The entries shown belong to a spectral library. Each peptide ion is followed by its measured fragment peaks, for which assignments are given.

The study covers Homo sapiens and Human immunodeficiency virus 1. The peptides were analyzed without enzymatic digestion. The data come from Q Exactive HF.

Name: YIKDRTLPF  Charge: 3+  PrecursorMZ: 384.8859
[614.362, 1000]
[249.160, 965] a2
[862.513, 776] a7
[120.081, 693] immonium F
[136.076, 623] immonium Y
[890.507, 486] b7
[959.566, 402] a8
[86.097, 363] immonium L/I
[263.139, 325] y2
[166.086, 318] y1
[277.154, 220] b2
[253.118, 189]
[711.414, 184]
[727.446, 182]
[219.080, 168]
[777.424, 139] b6
[191.085, 134]
[586.367, 129]
[207.113, 109]
[846.483, 99]
[129.102, 95]
[104.071, 89]
[818.488, 86]
[874.477, 80]
[987.562, 77] b8
[570.336, 71]
[683.420, 70]
[134.081, 70]
[915.539, 67]
[699.450, 62]
[596.351, 59]
[84.081, 46] immonium K-NH3
[122.081, 46]
[366.191, 40] y6-NH3++
[796.504, 37]
[146.081, 36]
[773.429, 34]
[146.064, 32]
[872.499, 31] b7-H2O
[293.687, 29]
[317.222, 27]
[375.219, 24]
[228.928, 24]
[856.467, 23]
[263.128, 23]
[235.108, 23]
[272.135, 23] internal-DR
[86.060, 21]
[119.049, 21]
[91.054, 21]
[748.398, 21] y6
[486.267, 21] internal-DRTL
[945.557, 20]
[246.939, 20]
[667.389, 20]
[380.211, 20] b6-H2O++
[569.341, 19]
[597.332, 18]
[388.724, 18]
[501.278, 16] internal-KDRT
[422.755, 16]
[518.305, 16]
[110.071, 16]
[992.556, 15]
Match confidence: confident

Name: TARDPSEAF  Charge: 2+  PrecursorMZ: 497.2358
[129.102, 1000]
[84.081, 947]
[86.097, 778]
[70.065, 709] immonium P
[120.081, 647] immonium F
[166.086, 592] y1
[136.076, 355]
[72.081, 341]
[110.071, 254]
[84.045, 225] immonium E-H2O
[757.348, 209] b7
[237.124, 163] y2
[74.060, 160] a1
[115.087, 159]
[993.513, 128]
[102.055, 125] immonium E
[169.097, 114]
[234.109, 112]
[300.192, 111]
[147.077, 104]
[828.385, 98] b8
[739.336, 89] b7-H2O
[173.092, 84] b2
[132.102, 77]
[182.081, 76]
[101.071, 73]
[311.146, 68]
[130.050, 67]
[880.427, 61]
[610.295, 60] b6-H2O
[226.155, 58]
[991.601, 57]
[628.305, 57] b6
[217.082, 56]
[444.220, 55] b4
[143.082, 55]
[173.129, 50]
[141.102, 47]
[201.124, 47]
[88.039, 44] immonium D
[810.371, 43] b8-H2O
[729.354, 42] a7
[216.134, 42]
[191.118, 41]
[878.517, 41]
[223.156, 40]
[200.140, 39]
[527.258, 39]
[155.118, 39]
[199.072, 38]
[207.133, 38]
[759.452, 38]
[240.134, 38]
[731.457, 37]
[695.347, 37]
[171.113, 35]
[577.319, 35]
[660.383, 35]
[145.097, 32] a2
[852.445, 32]
[299.139, 30]
[319.111, 29]
[276.134, 27]
[239.103, 27]
Match confidence: confident

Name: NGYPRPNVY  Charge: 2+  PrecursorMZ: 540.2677
[745.398, 1000] y6
[136.076, 754] immonium Y
[86.097, 503]
[129.102, 455]
[335.135, 408] b3
[84.081, 281]
[172.072, 256] b2
[120.081, 226]
[182.081, 205] y1
[110.071, 166]
[1078.590, 142]
[131.082, 138]
[84.045, 110]
[318.109, 108] b3-NH3
[166.086, 98]
[276.098, 88]
[173.103, 82]
[156.077, 74]
[165.055, 72]
[159.076, 65]
[564.326, 63] internal-PRPNV
[1122.570, 62]
[267.134, 61]
[144.077, 59] a2
[104.071, 58]
[88.039, 55]
[254.161, 50] internal-PR
[101.071, 50]
[122.081, 50]
[290.113, 48]
[102.055, 47]
[701.345, 45]
[317.124, 44] b3-H2O
[908.462, 39] y7
[214.018, 38]
[201.123, 35]
[728.371, 34] y6-NH3
[799.385, 33] b7
[870.458, 32] a8
[173.129, 31]
[536.330, 31]
[423.198, 31]
[115.087, 30]
[965.483, 29] y8
[870.529, 29]
[898.452, 28] b8
[127.050, 27]
[255.145, 24]
[243.109, 23]
[356.192, 23]
[1153.540, 22]
[812.375, 22]
[119.049, 22]
[200.139, 19]
[727.389, 19]
[1043.465, 19]
[226.119, 19]
[307.140, 18] a3
[492.245, 18] y4
[199.107, 18]
[273.087, 18]
[187.108, 18]
[183.113, 18]
[712.446, 17]
Match confidence: confident

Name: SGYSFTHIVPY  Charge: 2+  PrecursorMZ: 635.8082
[279.134, 1000] y2
[893.416, 219] b8
[992.484, 193] b9
[136.076, 164] immonium Y
[873.447, 160]
[780.332, 126] b7
[1083.583, 103]
[129.102, 89]
[865.421, 82] a8
[183.149, 78]
[120.081, 77] immonium F
[685.367, 59]
[964.490, 55] a9
[762.321, 48] b7-H2O
[211.144, 42]
[182.081, 41] y1
[586.299, 40]
[974.474, 38] b9-H2O
[110.071, 36] immonium H
[986.531, 35]
[786.416, 32]
[752.336, 32] a7
[405.214, 31]
[875.401, 31] b8-H2O
[1065.574, 29]
[166.087, 28]
[226.155, 28]
[352.198, 24] internal-THI
[101.071, 22]
[451.267, 22] internal-THIV
[598.335, 21]
[122.081, 20]
[308.124, 20] b3
[350.219, 20] internal-HIV
[490.303, 19]
[623.352, 19]
[132.102, 19]
[473.215, 18] internal-SFTH
[332.208, 18]
[848.432, 17]
[159.077, 16]
[319.111, 15]
[499.267, 14] internal-FTHI
[567.241, 14]
[298.176, 14]
[187.072, 14]
[233.129, 13]
[202.108, 13]
[251.150, 13] internal-HI
[477.221, 12]
[277.155, 12]
[228.135, 12]
[219.134, 11]
[249.160, 11]
[145.061, 11] b2
[201.124, 11]
[615.308, 11]
[395.156, 10] b4
[749.363, 10]
[558.304, 10]
[879.399, 10]
Match confidence: confident

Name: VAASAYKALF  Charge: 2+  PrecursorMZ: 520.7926
[72.081, 1000] immonium V
[171.113, 787] b2
[120.081, 754] immonium F
[143.118, 669] a2
[86.096, 376] immonium L/I
[166.087, 338] y1
[129.102, 328]
[84.081, 205] immonium K-NH3
[592.309, 161]
[207.113, 145] internal-AY-CO
[641.366, 125] y5
[292.166, 124] internal-YK
[705.393, 122]
[242.150, 117] b3
[799.435, 112] y7
[136.076, 109] immonium Y
[634.356, 101]
[478.303, 98] y4
[870.472, 92] y8
[212.103, 76] internal-AAS-H2O
[547.324, 76]
[159.076, 73] internal-AS
[712.402, 72] y6
[159.113, 71]
[762.415, 71] b8
[944.494, 69]
[235.108, 67] internal-AY
[365.182, 59]
[197.128, 58]
[132.102, 54]
[131.082, 51] internal-AS-CO
[393.177, 51] internal-ASAY
[1109.575, 51]
[311.172, 48] b4-H2O
[434.240, 47] internal-AYKA
[574.299, 47]
[110.071, 46]
[115.087, 46] internal-AA-CO
[162.092, 44]
[230.114, 44] internal-AAS
[476.287, 43] internal-YKAL
[363.203, 43] internal-AYK
[845.423, 43]
[503.261, 42]
[279.170, 41] y2
[663.346, 40]
[187.108, 40]
[776.431, 38]
[143.082, 35] internal-AA
[341.219, 34]
[827.415, 34]
[313.223, 34] internal-KAL
[283.140, 33]
[916.499, 33]
[182.081, 31]
[941.509, 27] y9
[74.060, 27]
[852.459, 27] y8-H2O
[265.155, 26]
[217.097, 26]
[84.044, 26]
[185.129, 25] internal-AL
[464.214, 25]
[450.235, 25] internal-SAYK
Match confidence: confident

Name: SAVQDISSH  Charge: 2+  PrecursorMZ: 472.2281
[72.081, 1000] immonium V
[104.071, 696]
[317.145, 403]
[160.097, 403]
[558.252, 325] y5
[131.082, 320] a2
[156.077, 290] y1
[136.062, 274]
[129.102, 261]
[70.065, 252]
[84.081, 251]
[454.265, 189]
[330.141, 189] y3
[122.081, 170]
[669.284, 168] y6-NH3
[228.135, 159]
[158.081, 142]
[110.071, 132] immonium H
[86.097, 116] immonium L/I
[152.057, 115]
[213.123, 109]
[686.310, 109] y6
[243.109, 108] y2
[75.044, 101]
[443.225, 100] y4
[258.145, 92] b3
[428.169, 85]
[101.071, 80] immonium Q
[318.946, 72]
[257.174, 71]
[225.099, 67] y2-H2O
[131.070, 60]
[157.134, 54]
[256.016, 54]
[117.102, 49]
[380.229, 45]
[134.081, 43]
[454.184, 43]
[703.417, 43]
[97.028, 42]
[785.379, 41] y7
[211.108, 39]
[668.299, 36] y6-H2O
[143.118, 36]
[377.091, 35]
[174.113, 35]
[173.103, 34]
[145.122, 34]
[214.218, 34]
[410.158, 34]
[348.071, 33]
[454.229, 33]
[343.162, 31] internal-VQD
[130.095, 31]
[504.246, 30]
[146.081, 30]
[341.219, 29]
[147.102, 29]
[352.176, 28]
[368.229, 26]
[703.262, 26]
[244.093, 25]
[173.129, 25]
[244.129, 24]
Match confidence: confident